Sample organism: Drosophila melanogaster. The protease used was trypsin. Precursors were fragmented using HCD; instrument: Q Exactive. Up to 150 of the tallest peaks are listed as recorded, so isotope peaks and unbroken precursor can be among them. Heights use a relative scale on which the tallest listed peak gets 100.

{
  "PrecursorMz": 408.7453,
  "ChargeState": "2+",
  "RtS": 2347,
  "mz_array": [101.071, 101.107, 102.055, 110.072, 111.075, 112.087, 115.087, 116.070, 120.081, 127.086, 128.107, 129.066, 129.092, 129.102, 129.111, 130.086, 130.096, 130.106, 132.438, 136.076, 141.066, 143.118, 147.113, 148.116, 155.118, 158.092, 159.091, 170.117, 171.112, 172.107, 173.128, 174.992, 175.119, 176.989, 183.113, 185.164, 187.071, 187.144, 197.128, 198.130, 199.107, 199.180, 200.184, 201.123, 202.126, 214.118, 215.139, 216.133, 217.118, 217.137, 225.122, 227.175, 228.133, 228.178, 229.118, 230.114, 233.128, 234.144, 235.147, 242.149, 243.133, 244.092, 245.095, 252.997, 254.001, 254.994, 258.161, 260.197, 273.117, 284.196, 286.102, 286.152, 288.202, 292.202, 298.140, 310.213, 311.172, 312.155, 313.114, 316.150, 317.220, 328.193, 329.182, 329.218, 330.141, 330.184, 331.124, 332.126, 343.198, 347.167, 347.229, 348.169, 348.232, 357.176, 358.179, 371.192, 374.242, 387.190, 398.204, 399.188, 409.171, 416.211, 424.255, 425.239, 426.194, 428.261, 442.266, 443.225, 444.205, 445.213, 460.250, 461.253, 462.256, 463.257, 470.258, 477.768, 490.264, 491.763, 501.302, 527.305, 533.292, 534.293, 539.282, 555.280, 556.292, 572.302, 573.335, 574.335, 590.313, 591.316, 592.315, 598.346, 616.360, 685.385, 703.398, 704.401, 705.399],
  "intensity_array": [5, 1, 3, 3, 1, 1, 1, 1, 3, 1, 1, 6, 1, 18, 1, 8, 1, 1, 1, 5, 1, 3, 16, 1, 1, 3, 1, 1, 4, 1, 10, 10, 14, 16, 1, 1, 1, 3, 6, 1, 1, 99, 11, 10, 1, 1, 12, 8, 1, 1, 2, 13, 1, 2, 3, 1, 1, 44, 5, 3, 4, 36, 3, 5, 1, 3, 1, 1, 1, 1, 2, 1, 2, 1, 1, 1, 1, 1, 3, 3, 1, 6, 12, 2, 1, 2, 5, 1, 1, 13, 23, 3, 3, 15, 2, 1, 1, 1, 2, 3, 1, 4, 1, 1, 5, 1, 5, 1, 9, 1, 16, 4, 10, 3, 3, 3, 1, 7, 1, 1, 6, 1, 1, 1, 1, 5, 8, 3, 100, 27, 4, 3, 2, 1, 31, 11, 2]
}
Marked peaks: 147.113 y(1); 234.144 y(2); 347.229 y(3); 462.256 y(4); 533.292 y(5); 590.313 y(6); 703.398 y(7); 227.175 b(2); 284.196 b(3); 470.258 b(5); 129.102 y(1)-18; 130.086 y(1)-17; 216.133 y(2)-18; 217.118 y(2)-17; 329.218 y(3)-18; 572.302 y(6)-18; 685.385 y(7)-18; 343.198 y(7)-18^2; 199.180 a(2); 442.266 a(5); 101.071 GA-28 internal; 129.066 GA internal; 143.118 LG-28 internal; 171.112 LG internal; 173.128 LS-28 internal; 183.113 LS-18 internal; 187.071 AD internal; 201.123 LS internal; 229.118 DL internal; 242.149 LGA internal; 244.092 GAD internal; 298.140 DLS-18 internal; 316.150 DLS internal; 357.176 LGAD internal; 387.190 ADLS internal; 101.107 immonium K; 148.116 y(1)+i; 200.184 a(2)+i; 202.126 LS internal+i; 217.137 y(2)-18+i; 228.178 b(2)+i; 235.147 y(2)+i; 245.095 GAD internal+i; 348.232 y(3)+i; 358.179 LGAD internal+i; 463.257 y(4)+i; 534.293 y(5)+i; 591.316 y(6)+i; 592.315 y(6)+2i; 704.401 y(7)+i; 705.399 y(7)+2i
Candidate: LLGADLSK
Estimated confidence: very high, 99%
Modifications: none; Formula: C36H65N9O12; Calculated monoisotopic mass: 815.4753 Da; From protein: tRNA (cytosine(34)-C(5))-methyltransferase (Nsun2, Q9W4M9); Residues: 670-677; Organism: Drosophila melanogaster; Measured neutral mass: 815.476 Da; Order taken from the database: none